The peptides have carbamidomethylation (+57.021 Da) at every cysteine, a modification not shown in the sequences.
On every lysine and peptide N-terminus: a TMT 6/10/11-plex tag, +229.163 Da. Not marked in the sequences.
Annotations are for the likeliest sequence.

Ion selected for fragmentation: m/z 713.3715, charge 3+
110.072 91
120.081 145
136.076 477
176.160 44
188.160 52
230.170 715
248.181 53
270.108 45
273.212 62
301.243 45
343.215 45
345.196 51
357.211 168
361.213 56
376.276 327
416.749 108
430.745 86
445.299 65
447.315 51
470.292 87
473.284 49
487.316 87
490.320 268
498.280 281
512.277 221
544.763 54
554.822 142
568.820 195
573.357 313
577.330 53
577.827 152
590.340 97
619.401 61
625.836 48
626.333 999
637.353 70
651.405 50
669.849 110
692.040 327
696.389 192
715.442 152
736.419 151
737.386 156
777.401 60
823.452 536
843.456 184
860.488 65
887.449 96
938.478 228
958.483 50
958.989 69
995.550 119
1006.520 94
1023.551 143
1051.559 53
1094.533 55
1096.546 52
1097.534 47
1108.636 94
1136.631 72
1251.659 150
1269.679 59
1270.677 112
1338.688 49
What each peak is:
376.276  y1 +K
490.320  y2 +N
637.353  y3 +M(ox)
887.449  y5 +SY
487.316  b2 +TR
357.211  b4^2 +PE
860.488  b5 +F
430.745  b5^2
1023.551  b6 +Y
512.277  b6^2
1136.631  b7 +L
568.820  b7^2
1251.659  b8 +N(deam)
626.333  b8^2
1338.688  b9 +S
669.849  b9^2
573.357  y3-CH4SO
736.419  y4-CH4SO
823.452  y5-CH4SO
938.478  y6-CH4SO
1051.559  y7-CH4SO
470.292  b2-NH3
696.389  b4-NH3
843.456  b5-NH3
1006.520  b6-NH3
995.550  a6
1108.636  a7
692.040  parent-CH4SO^3
120.081  Imm-F
136.076  Imm-Y
230.170  intact tag
Interpretation: TRPEFYLN(deam)SYM(ox)NK (almost certain)
Modified residues: deamidation on N8 and oxidation on M11
Calculated mass: 2137.0920 Da
Mass error: +0.3 ppm
Cleavages seen: 10 of 12
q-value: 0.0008
Protein match: Collagen alpha-3(VI) chain (COL6A3, P12111)
Location: 1076-1088
Organism: Homo sapiens
Measured neutral mass: 2137.093 Da
Order not fixed by the main ion series: T1-R2, P3-E4

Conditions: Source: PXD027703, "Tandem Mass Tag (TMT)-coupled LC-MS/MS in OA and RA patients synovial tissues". Sample from Homo sapiens. Conditions of this sample: run type: fraction series; material: synovial tissue; mixed groups: rheumatoid arthritis pools and osteoarthritis pools; extract: high pH reversed-phase peptide fraction. The digest was prepared with trypsin. Setup: Q Exactive, HCD.